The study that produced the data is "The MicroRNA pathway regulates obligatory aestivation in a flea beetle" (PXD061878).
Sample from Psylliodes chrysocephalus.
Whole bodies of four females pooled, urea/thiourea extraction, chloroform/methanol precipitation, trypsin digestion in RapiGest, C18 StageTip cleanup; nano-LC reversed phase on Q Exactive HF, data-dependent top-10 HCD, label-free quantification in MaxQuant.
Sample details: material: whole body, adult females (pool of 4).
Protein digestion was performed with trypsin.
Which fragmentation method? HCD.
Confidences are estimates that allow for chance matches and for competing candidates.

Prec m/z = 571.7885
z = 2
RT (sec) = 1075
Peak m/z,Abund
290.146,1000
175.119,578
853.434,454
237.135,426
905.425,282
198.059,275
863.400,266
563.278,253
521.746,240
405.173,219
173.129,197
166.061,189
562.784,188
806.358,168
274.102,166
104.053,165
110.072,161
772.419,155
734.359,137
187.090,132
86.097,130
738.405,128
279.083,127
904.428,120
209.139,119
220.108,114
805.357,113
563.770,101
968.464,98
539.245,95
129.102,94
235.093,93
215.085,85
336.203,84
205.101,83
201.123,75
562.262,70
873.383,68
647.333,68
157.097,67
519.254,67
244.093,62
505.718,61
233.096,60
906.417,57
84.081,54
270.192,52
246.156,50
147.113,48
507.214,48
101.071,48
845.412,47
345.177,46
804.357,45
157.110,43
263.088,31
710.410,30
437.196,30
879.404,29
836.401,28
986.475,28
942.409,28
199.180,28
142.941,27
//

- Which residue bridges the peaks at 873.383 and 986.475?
  The residue mass of leucine or isoleucine (L/I) is 113.084, which matches the gap of 113.092.

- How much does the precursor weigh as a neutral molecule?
  With 1.00728 as the proton mass, (m/z − 1.00728) × 2 = 1141.562 Da.

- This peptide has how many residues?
  It contains 9 residues.

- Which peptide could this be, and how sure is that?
  RLPFSHN[Deamidated]DR (confidence 0.98)

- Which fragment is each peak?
  imm L/I	86.097
imm H	110.072
y1-18	157.110
y1	175.119
b2	270.192
y2	290.146
y3	405.173
y7^2+	437.196
p-18^2+	562.784
p-17^2+	563.278
a6	710.410
b6	738.405
b7-17	836.401
b7	853.434
y7	873.383
b8	968.464
y8	986.475

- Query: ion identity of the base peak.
  Ion: y2. m/z: 290.146. Corresponds to the last 2 residues (DR), charge 1+.

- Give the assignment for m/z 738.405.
  m/z 738.405 is due to b6, that is, the first 6 residues (RLPFSH), charge 1+.

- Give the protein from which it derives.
  arginine kinase (PSYICH_LOCUS4145, A0A9P0CNS8), residues 256 to 264.